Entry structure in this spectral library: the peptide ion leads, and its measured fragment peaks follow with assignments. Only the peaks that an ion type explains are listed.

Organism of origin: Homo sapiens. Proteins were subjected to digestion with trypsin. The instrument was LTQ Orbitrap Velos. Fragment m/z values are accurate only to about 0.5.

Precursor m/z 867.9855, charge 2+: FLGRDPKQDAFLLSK
(460.35 5%) y4
(474.36 7%) b4
(572.10 4%) b5-NH3
(589.26 100%) b5
(590.24 18%) b5 isotope
(678.27 30%) y6
(686.11 10%) b6
(695.01 11%) b12++
(751.33 20%) b13++
(794.40 5%) y14++
(858.92 13%) precursor-H2O++
(924.35 6%) b8-H2O
(942.49 8%) b8
(1057.47 33%) b9
(1058.52 12%) b9 isotope
(1128.60 13%) b10
(1129.46 5%) b10 isotope
(1146.47 65%) y10
(1147.46 26%) y10 isotope
(1243.59 5%) y11-H2O
(1275.59 11%) b11
(1276.63 6%) b11 isotope
(1370.59 3%) b12-H2O
(1388.51 12%) b12
(1389.70 5%) b12 isotope
(1501.62 6%) b13
(1502.65 6%) b13 isotope
Assignment confidence: near certain

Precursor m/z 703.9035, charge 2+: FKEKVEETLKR
(259.08 9%) b2-NH3
(276.11 12%) b2
(405.22 50%) b3
(406.04 8%) b3 isotope
(501.73 14%) y8++
(517.35 16%) y4
(533.31 21%) b4
(566.38 34%) y9++
(614.24 59%) b5-H2O
(630.51 64%) y10++
(646.08 41%) y5
(694.77 36%) precursor-H2O++
(761.26 25%) b6
(775.34 100%) y6
(776.49 27%) y6 isotope
(874.33 98%) y7
(875.38 58%) y7 isotope
(890.30 26%) b7
(891.41 9%) b7 isotope
(1002.45 51%) y8
(1003.47 21%) y8 isotope
(1104.50 39%) b9
(1113.49 21%) y9-H2O
(1131.63 45%) y9
(1232.49 33%) b10
(1233.64 20%) b10 isotope
Assignment confidence: near certain

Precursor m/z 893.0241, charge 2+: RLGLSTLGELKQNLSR
(617.22 2%) y5
(814.98 8%) y15++
(858.58 11%) y7
(883.94 33%) precursor-H2O++
(884.85 100%) precursor-NH3++
(910.29 5%) b9-NH3
(927.47 20%) b9
(928.56 3%) b9 isotope
(1040.45 7%) b10
(1044.48 8%) y9
(1157.60 4%) y10
(1168.58 7%) b11
(1169.58 3%) b11 isotope
(1258.55 4%) y11
(1515.72 5%) y14
(1516.76 3%) y14 isotope
(1592.89 5%) b15-H2O
(1611.90 6%) y15-NH3
Assignment confidence: near certain

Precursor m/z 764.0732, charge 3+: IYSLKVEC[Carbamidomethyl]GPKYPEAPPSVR
(277.07 5%) b2
(346.21 6%) b3-H2O
(364.13 8%) b3
(426.78 11%) y8++
(477.33 5%) b4
(555.30 25%) y5
(556.37 6%) y5 isotope
(605.23 11%) b5
(621.29 7%) y11++
(626.31 39%) y6
(627.26 11%) y6 isotope
(629.43 5%) b11-H2O++
(672.31 55%) y18+++
(704.42 12%) b6
(706.02 27%) b19+++
(711.03 20%) b12-H2O++
(719.98 49%) b12++
(726.67 55%) y19+++
(729.38 24%) y13++
(755.36 5%) y7
(794.12 12%) y14++
(816.33 7%) b7-NH3
(833.39 12%) b7
(843.41 33%) y15++
(852.35 100%) y8
(853.45 52%) y8 isotope
(868.59 5%) b15++
(907.70 63%) y16++
(1007.42 31%) y18++
(1015.35 17%) y9
(1016.33 13%) y9 isotope
(1050.37 5%) b9
Assignment confidence: near certain

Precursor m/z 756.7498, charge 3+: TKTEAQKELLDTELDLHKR
(230.15 3%) b2
(391.23 7%) y6++
(440.37 4%) y3
(442.32 3%) b4-H2O
(553.40 23%) y4
(554.41 3%) y4 isotope
(629.31 6%) b11++
(668.41 12%) y5
(669.42 5%) y5 isotope
(717.35 10%) y18-H2O+++ or y18-NH3+++
(735.44 27%) b13-H2O++
(741.76 10%) y12++
(744.85 37%) b13++
(781.44 12%) y6
(805.25 8%) y13++
(858.48 6%) b15++
(869.71 4%) y14++
(898.42 5%) b8-H2O
(905.08 24%) y15++
(910.51 9%) y7
(960.46 13%) y16-H2O++
(969.59 34%) y16++
(983.57 6%) b17++
(1011.13 41%) y17-H2O++
(1020.22 100%) y17++
(1029.74 10%) b9
(1047.69 27%) b18++
Assignment confidence: near certain